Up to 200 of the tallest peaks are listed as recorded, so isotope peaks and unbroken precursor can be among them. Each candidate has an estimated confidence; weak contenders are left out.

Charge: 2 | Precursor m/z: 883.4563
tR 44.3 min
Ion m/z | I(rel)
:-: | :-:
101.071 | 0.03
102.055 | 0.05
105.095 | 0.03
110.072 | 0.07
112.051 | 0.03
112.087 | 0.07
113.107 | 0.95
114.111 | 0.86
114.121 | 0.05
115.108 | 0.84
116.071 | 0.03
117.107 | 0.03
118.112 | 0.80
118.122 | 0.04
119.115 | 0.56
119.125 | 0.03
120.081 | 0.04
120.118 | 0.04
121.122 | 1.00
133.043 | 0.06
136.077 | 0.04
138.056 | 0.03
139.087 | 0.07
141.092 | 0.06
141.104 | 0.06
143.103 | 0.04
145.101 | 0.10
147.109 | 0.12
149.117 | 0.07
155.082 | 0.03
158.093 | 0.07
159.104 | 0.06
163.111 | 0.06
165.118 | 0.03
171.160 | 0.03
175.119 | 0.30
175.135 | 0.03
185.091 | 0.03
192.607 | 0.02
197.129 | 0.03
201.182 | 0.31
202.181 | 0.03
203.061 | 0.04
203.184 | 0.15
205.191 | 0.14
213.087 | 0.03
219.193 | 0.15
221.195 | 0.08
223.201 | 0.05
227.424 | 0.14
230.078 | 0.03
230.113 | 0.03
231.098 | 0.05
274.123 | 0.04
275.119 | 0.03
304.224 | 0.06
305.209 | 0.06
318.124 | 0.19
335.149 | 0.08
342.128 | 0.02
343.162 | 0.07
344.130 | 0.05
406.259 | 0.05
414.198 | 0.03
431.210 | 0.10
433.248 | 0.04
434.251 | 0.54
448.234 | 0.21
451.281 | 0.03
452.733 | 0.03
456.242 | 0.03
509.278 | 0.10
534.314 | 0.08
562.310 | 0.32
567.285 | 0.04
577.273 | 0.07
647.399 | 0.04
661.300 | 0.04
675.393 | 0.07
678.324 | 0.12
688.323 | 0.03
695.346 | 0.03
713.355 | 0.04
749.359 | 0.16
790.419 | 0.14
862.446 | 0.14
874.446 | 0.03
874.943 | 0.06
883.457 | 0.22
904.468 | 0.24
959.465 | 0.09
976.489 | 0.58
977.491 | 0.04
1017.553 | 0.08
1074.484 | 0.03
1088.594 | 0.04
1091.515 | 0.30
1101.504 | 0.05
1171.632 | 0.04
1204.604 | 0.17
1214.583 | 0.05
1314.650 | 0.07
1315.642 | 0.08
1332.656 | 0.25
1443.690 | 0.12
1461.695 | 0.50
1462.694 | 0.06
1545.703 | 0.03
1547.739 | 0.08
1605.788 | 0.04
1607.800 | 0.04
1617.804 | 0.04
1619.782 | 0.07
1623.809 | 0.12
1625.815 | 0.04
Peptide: (itraq8)-EQIDNLATELC(cam)R (prob. 0.99)
Precursor error: -0.1 ppm
Intensity explained: 73%
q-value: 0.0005
Taxon: Capra hircus
Assigned peaks: 175.119 y1 +R | 335.149 y2 +C(cam) | 448.234 y3 +L | 577.273 y4 +E | 678.324 y5 +T | 749.359 y6 +A | 862.446 y7 +L | 976.489 y8 +N | 1091.515 y9 +D | 1204.604 y10 +I | 1332.656 y11 +Q | 434.251 b1 +(itraq8)-E | 562.310 b2 +Q | 675.393 b3 +I | 790.419 b4 +D | 904.468 b5 +N | 1017.553 b6 +L | 1088.594 b7 +A | 158.093 y1-NH3 | 318.124 y2-NH3 | 431.210 y3-NH3 | 661.300 y5-NH3 | 959.465 y8-NH3 | 1074.484 y9-NH3 | 1314.650 y11-H2O | 1315.642 y11-NH3 | 1171.632 b8-H2O | 406.259 a1 | 534.314 a2 | 647.399 a3 | 874.446 parent-H2O²⁺ | 874.943 parent-NH3²⁺ | 883.457 parent²⁺ | 213.087 int TE-H2O | 230.078 int DN | 231.098 int TE | 274.123 int LC(cam) | 343.162 int IDN | 414.198 int DNLA | 456.242 int IDNL | 101.071 immonium Q | 102.055 immonium E | 112.087 immonium R-NH3 | 133.043 immonium C(cam) | 113.107 reporter | 114.111 reporter | 114.121 reporter | 115.108 reporter | 117.107 reporter | 118.112 reporter | 118.122 reporter | 119.115 reporter | 120.118 reporter | 121.122 reporter | 977.491 y8+i

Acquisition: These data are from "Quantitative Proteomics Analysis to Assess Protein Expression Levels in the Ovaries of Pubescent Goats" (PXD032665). The origin of the sample is Capra hircus. The study compares ovarian protein abundance between prepubertal and pubertal goats of an indigenous breed to find proteins linked to puberty onset. Left ovaries from three prepubertal and three pubertal goats were labelled with iTRAQ, pooled and analysed together by LC-MS/MS. Recorded for this sample: strain: Anhui white goat; material: ovary; itraq mix: prepubertal and pubertal ovaries. Digestion was done with trypsin. Acquired on Q Exactive HF.